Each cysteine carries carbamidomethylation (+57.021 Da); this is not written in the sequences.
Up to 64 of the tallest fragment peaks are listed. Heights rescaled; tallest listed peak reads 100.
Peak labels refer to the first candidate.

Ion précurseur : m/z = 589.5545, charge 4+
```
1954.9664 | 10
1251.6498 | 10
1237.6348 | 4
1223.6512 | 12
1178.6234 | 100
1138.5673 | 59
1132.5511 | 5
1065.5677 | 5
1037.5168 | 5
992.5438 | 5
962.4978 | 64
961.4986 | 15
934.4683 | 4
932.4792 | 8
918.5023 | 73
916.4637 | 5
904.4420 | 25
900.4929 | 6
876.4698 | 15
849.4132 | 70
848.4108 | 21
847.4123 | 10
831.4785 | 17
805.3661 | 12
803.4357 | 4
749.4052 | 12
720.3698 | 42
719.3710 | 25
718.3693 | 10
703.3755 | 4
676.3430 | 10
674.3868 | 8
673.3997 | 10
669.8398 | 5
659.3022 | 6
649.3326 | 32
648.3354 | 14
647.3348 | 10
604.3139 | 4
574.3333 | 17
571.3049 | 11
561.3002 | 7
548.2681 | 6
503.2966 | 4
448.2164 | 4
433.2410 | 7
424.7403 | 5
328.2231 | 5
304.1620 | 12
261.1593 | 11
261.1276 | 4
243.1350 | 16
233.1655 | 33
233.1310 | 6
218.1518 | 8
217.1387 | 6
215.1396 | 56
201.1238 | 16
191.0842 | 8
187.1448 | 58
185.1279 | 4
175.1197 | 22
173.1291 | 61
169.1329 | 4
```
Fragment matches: y8 = 849.4132; y1 = 175.1197; b20-17^2 = 961.4986; b15^2 = 718.3693; b11 = 992.5438; b17^2 = 803.4357; b19^2 = 934.4683
Best candidate: LGPPALTGEGVKDAEAVFDAQGGR (confidence 90%)
Modified residues: none
Molecular formula: C102H163N29O35
Calculated mass: 2354.1866 Da
Mass error: +1.0 ppm
Bonds covered: 6 of 23
Order not shown by the fragments: L1-V11, K12-E15, F18-D19, A20-G23

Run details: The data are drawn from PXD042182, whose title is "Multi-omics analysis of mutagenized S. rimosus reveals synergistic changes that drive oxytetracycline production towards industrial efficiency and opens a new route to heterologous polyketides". Biological source: Streptomyces rimosus subsp. rimosus. Recorded for this sample: material: cells. The proteins were cleaved with trypsin. MS/MS acquired on Q Exactive HF. Multiply charged fragments may be listed at their singly charged m/z, since the data were charge-deconvoluted.